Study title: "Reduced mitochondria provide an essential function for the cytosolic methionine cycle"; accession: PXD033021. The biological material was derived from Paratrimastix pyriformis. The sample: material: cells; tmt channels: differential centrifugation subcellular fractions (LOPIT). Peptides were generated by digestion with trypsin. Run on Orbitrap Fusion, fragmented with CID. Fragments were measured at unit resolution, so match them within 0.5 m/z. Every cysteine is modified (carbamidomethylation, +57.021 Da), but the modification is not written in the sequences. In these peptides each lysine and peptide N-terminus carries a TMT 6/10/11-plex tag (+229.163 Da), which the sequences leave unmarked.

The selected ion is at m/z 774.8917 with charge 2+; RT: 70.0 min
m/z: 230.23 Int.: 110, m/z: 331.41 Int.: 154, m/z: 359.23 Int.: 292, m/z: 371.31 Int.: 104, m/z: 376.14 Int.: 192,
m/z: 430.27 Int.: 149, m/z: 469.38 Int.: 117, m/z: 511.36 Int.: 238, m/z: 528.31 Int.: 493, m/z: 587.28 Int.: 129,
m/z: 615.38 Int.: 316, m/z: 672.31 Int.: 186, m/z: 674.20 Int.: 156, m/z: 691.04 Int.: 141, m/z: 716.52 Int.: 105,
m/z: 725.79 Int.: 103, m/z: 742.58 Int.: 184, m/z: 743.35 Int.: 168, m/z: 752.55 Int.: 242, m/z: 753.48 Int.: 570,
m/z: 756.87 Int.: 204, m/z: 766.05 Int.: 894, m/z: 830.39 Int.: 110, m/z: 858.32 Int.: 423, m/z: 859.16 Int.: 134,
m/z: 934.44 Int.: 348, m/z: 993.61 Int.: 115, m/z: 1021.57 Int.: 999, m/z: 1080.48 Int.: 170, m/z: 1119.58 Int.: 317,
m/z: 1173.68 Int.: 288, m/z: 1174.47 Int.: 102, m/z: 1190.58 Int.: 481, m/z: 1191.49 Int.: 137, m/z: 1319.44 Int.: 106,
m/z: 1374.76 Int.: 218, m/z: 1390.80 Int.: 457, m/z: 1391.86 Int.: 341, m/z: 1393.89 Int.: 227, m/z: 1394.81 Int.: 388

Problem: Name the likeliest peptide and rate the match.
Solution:
#1 EAGQGWYPAGQR [0.99]

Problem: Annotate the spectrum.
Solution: 359.23: b1, 430.27: b2, 469.38: b3-H2O, 511.36: y5-NH3, 528.31: y5, 587.28: a4, 615.38: b4, 672.31: b5, 766.05: precursor-H2O²⁺, 858.32: b6, 859.16: b6+i, 934.44: y8, 1021.57: b7, 1119.58: y10, 1190.58: y11, 1191.49: y11+i, 1374.76: b11